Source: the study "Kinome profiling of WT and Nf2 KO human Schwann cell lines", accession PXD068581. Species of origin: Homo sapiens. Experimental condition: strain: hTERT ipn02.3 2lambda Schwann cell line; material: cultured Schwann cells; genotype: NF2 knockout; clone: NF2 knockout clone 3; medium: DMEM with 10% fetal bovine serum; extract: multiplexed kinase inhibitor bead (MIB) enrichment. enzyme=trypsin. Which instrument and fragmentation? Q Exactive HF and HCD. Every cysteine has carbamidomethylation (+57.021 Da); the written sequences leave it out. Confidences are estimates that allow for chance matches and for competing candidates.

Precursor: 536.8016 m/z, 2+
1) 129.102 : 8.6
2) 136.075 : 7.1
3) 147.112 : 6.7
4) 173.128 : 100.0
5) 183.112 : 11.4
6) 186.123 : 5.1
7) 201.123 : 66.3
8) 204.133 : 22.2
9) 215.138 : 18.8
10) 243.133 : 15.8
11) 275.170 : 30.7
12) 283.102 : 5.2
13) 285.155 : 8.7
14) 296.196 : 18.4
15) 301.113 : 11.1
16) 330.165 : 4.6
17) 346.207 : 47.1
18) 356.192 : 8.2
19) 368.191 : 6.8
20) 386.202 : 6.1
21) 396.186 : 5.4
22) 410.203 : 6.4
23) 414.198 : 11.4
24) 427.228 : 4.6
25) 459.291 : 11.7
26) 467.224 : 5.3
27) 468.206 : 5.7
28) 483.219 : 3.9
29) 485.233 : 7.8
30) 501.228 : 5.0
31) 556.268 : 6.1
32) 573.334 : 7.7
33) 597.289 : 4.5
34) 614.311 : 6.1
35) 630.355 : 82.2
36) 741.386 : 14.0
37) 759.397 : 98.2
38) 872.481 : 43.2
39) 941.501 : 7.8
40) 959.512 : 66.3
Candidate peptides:
1. ISIEGNIAAGK (0.99)
Modified residues: none
Formula: C46H81N13O16
Calculated monoisotopic mass: 1071.5924 Da
Intensity explained: 91%
Protein match: Deoxycytidine kinase (DCK, P27707)
Location: 24-34
Neutral mass: 1071.589 Da
Residues the ladder does not order: none
Identified fragments: 173.128 is a2, 759.397 is y8, 630.355 is y7, 201.123 is b2, 959.512 is y10, 346.207 is y4, 872.481 is y9, 275.170 is y3, 204.133 is y2, 215.138 is IE-CO internal, 296.196 is b3-H2O, 243.133 is IE internal, 741.386 is y8-H2O, 459.291 is y5, 183.112 is b2-H2O, 414.198 is IEGN internal, 301.113 is EGN internal, 285.155 is GNI internal, 129.102 is y1-H2O, 356.192 is GNIA internal, 941.501 is y10-H2O, 573.334 is y6, 147.112 is y1, 614.311 is b6, 283.102 is EGN-H2O internal, 186.123 is y2-H2O, 330.165 is SIE internal, 597.289 is b6-NH3